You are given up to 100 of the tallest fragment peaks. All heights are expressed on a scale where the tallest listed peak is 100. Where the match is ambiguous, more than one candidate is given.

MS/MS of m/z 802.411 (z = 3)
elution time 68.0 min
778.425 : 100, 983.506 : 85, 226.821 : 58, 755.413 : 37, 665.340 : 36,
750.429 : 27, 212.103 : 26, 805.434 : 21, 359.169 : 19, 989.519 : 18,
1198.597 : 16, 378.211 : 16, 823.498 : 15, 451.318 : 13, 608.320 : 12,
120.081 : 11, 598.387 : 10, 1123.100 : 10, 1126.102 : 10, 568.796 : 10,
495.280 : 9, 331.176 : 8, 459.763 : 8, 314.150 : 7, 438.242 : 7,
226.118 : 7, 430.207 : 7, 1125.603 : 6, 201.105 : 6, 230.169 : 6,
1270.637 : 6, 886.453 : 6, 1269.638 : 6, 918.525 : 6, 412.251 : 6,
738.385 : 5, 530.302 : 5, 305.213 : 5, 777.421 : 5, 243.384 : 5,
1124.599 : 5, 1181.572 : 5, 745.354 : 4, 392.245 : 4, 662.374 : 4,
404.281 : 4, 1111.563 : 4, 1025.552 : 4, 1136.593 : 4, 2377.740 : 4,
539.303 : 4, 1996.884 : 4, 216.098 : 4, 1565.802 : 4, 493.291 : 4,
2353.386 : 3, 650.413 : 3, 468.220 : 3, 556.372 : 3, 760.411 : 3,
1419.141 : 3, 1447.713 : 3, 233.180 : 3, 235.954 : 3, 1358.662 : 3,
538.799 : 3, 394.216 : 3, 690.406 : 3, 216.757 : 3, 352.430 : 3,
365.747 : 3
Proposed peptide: [TMTpro]-SSEGLPNFASQPMPQQNLR, probability 60%; alternatively [TMTpro]-STDGLPNFASQPMPQQNLR, probability 25%
Annotation for the first candidate: y4 = 530.302 | y6 = 755.413 | y6++ = 378.211 | y7 = 886.453 | y8 = 983.506 | y9 = 1111.563 | y10 = 1198.597 | y11 = 1269.638 | b1 = 392.245 | b3 = 608.320 | b4 = 665.340 | b5 = 778.425 | b7 = 989.519 | b8 = 1136.593 | y6-NH3 = 738.385 | y10-NH3 = 1181.572 | b5-H2O = 760.411 | a5 = 750.429 | internal PN = 212.103 | internal SQ = 216.098 | internal QP = 226.118 | internal PNF = 359.169 | internal PNFA = 430.207 | internal PQQN = 468.220 | F immonium = 120.081 | tag ion = 305.213 | y11 13C = 1270.637

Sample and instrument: Proteolysis: trypsin. For these measurements the instrument was Orbitrap Fusion Lumos.